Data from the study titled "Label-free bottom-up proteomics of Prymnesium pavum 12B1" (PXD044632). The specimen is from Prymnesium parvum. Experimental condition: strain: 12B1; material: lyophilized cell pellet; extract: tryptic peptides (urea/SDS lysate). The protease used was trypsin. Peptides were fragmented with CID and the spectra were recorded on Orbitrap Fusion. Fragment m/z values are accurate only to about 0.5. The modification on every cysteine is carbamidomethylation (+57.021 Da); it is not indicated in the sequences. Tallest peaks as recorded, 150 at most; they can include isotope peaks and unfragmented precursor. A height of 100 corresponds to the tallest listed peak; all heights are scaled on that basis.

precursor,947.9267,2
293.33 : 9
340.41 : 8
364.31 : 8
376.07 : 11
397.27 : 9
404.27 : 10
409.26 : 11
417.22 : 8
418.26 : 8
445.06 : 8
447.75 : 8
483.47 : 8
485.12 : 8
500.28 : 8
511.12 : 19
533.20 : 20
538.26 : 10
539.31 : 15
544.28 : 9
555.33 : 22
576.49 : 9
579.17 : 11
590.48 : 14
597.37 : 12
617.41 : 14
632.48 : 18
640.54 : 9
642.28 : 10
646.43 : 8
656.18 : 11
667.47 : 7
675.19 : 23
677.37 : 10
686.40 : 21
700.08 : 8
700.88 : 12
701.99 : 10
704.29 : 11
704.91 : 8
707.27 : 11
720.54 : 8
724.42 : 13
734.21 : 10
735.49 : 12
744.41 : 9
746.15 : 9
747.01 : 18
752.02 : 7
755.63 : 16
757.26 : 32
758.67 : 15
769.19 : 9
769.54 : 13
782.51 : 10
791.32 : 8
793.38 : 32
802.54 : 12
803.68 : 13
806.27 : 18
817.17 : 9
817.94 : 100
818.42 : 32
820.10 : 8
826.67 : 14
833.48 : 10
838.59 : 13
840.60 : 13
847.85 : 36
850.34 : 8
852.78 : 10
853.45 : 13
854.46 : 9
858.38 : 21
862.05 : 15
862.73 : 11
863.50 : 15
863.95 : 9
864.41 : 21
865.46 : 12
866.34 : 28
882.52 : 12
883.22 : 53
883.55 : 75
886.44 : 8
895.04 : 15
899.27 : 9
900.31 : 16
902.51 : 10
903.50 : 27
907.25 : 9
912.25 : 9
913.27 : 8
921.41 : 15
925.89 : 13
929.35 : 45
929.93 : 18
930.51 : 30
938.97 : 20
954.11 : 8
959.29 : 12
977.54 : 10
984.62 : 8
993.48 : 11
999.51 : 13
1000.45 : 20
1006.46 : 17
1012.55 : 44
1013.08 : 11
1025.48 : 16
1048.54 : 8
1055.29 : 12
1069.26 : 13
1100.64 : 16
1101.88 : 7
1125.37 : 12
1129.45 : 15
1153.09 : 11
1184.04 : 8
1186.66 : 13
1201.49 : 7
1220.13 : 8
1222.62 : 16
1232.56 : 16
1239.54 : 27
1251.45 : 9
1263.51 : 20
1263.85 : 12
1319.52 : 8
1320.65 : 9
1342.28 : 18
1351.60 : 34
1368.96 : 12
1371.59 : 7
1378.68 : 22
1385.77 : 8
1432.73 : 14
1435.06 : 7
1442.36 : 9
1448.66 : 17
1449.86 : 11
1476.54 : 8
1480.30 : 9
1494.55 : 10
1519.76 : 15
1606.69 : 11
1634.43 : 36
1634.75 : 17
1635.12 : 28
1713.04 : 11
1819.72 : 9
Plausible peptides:
- SLYYENIEGGHGGAADNK 99%
Chemical formula: C81H119N23O30 | Calculated monoisotopic mass: 1893.8493 Da | Precursor error: -5.5 ppm | Share of listed intensity explained: 22% | Backbone bonds with an ion: 10 of 17 | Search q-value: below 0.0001 | Source protein: Prolyl endopeptidase (AB1Y20_008671, A0AB34ITX2) | Protein's organism: Prymnesium parvum
Annotation:
376.07 y3
769.54 y8
1125.37 y12
1239.54 y13
847.85 y16²⁺
364.31 b3
656.18 b5
1263.51 b11
1320.65 b12
1448.66 b14
1519.76 b15
1634.75 b16
817.94 b16²⁺
500.28 y5-H2O
1351.60 y14-NH3
632.48 y7 or b11²⁺
866.34 b7-NH3 or y10-NH3
883.22 y10 or b7
1012.55 y11 or b8
938.97 parent-H2O²⁺